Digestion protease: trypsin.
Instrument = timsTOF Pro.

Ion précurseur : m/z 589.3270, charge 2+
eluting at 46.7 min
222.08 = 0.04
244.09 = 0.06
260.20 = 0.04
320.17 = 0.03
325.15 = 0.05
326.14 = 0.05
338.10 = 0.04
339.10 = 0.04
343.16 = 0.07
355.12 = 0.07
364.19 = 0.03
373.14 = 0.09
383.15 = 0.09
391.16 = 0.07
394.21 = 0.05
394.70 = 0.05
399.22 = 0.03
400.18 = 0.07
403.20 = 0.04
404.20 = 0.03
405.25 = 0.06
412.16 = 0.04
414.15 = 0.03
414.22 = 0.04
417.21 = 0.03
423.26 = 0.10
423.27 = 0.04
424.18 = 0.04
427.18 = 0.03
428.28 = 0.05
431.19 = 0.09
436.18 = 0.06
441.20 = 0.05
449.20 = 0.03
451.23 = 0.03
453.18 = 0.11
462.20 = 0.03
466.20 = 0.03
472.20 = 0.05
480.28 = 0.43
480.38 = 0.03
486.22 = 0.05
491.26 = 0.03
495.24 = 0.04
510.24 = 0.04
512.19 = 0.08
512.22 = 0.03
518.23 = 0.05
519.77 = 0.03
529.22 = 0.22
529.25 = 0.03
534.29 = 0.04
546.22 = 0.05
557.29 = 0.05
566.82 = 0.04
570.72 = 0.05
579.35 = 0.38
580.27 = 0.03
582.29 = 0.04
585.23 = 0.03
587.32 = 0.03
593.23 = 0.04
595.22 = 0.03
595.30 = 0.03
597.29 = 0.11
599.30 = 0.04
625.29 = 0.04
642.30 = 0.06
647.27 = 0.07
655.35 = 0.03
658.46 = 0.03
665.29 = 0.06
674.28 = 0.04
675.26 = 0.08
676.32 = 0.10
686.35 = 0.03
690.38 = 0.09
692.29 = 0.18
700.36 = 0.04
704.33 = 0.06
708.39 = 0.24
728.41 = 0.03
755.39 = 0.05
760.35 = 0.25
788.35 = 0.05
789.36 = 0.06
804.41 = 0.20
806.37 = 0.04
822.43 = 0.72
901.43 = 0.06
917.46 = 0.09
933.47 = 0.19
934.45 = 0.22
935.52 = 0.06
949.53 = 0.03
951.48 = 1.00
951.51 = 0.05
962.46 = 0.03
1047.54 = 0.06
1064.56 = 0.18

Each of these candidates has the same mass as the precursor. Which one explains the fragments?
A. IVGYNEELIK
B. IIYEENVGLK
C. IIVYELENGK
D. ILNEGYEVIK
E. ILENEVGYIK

Best fit: E
Series b and y, matched ions: 3 for A, 3 for B, 2 for C, 4 for D and 9 for E.

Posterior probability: 99%
Assignments:
* 423.26 = y3
* 480.28 = y4
* 579.35 = y5
* 708.39 = y6
* 822.43 = y7
* 951.48 = y8
* 1064.56 = y9
* 599.30 = b5
* 755.39 = b7
* 405.25 = y3-18
* 690.38 = y6-18
* 403.20 = y7-17^2+
* 933.47 = y8-18
* 934.45 = y8-17
* 1047.54 = y9-17
* 901.43 = b8-17
* 244.09 = internal EN
* 343.16 = internal NEV
* 373.14 = internal ENE
* 400.18 = internal NEVG
* 449.20 = internal EVGY
* 486.22 = internal LENE